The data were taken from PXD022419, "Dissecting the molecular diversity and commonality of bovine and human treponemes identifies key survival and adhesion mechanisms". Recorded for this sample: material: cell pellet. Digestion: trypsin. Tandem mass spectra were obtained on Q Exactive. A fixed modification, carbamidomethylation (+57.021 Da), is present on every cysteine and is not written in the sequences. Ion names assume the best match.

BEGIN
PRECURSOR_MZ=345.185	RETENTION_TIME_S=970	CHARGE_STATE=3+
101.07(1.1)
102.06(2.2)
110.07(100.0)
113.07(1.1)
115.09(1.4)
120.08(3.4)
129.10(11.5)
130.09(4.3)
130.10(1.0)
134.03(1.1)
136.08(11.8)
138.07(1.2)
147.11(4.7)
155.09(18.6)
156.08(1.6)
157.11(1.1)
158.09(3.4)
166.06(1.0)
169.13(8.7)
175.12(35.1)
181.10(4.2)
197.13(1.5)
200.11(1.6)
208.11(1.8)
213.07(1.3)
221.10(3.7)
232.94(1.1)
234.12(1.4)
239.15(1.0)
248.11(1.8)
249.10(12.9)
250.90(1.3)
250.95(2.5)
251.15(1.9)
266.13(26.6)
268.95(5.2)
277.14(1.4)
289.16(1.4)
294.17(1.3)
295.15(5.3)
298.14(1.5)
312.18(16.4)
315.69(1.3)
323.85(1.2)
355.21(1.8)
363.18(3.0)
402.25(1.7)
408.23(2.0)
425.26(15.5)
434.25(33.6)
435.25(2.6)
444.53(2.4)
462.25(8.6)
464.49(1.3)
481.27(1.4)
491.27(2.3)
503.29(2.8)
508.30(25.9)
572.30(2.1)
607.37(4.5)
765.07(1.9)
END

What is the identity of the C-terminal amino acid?
Arginine [R].

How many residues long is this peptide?
Residues: 8.

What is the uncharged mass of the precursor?
1032.533 Da; that is (m/z − 1.00728) times 3.

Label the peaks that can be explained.
175.12 = y1, 312.18 = y2, 425.26 = y3, 572.30 = y4, 266.13 = b2, 363.18 = b3, 462.25 = b4, 157.11 = y1-18, 158.09 = y1-17, 294.17 = y2-18, 295.15 = y2-17, 408.23 = y3-17, 508.30 = y4-64, 607.37 = y5-64, 248.11 = b2-18, 249.10 = b2-17, 434.25 = a4, 323.85 = parent-64^3, 169.13 = int PV-28, 197.13 = int PV, 251.15 = int LH, 101.07 = Q immonium, 110.07 = H immonium

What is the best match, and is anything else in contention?
HQPVM[Oxidation]LHR
Estimated confidence: very high

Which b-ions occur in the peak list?
b2, b3 and b4.

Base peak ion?
m/z 110.07 corresponds to H immonium, i.e. the immonium ion of histidine.

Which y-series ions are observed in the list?
y1, y2, y3 and y4.

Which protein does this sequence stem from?
Threonine--tRNA ligase (thrS, A0AA87NLQ4, Treponema medium), residues 451 to 458.